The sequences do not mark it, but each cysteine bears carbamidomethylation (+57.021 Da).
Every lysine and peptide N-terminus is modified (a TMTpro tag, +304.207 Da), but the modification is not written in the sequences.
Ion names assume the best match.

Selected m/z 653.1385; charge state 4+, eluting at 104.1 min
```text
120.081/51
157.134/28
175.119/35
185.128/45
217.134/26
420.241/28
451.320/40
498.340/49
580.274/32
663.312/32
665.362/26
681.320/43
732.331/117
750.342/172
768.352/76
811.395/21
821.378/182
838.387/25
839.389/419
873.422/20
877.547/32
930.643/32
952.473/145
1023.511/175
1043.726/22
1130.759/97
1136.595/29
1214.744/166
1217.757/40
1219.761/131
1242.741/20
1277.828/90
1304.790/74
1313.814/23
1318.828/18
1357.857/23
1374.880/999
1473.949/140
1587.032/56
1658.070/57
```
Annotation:
120.081: imm F
157.134: int(AL-CO)
175.119: y(1)
185.128: int(AL)
420.241: b(1)
498.340: y(4)
580.274: b(2)
663.312: b(3)-H2O
681.320: b(3)
750.342: b(4)-H2O
768.352: b(4)
811.395: a(5)
821.378: b(5)-H2O
839.389: b(5)
877.547: int(PFSIK)
930.643: y(5)
952.473: b(6)
1023.511: b(7)
1043.726: y(6)
1130.759: y(7)
1136.595: b(8)
1277.828: y(8)
1357.857: y(9)-NH3
1374.880: y(9)
1473.949: y(10)
1587.032: y(11)
1658.070: y(12)
Proposed peptide: DCTSALALVPFSIKPLLR (0.99)
Theoretical neutral mass: 2608.5272 Da
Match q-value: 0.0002
Protein: Mitochondrial import receptor subunit TOM34 (Tomm34, Q3KRD5)
Position in protein: 73-90
Protein's organism: Rattus norvegicus
Measured neutral mass: 2608.525 Da
Stretches of unproven order: P15-L17

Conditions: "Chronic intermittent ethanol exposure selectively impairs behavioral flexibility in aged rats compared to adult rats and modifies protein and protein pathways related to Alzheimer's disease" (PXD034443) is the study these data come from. Sample species: Rattus norvegicus. Sample details: material: hippocampus; time: young adult (8 weeks old at start); tmt mix: ethanol gavage and water gavage rats; fraction: 2. Protein cleavage by trypsin. Mass spectrometer used: Q Exactive HF.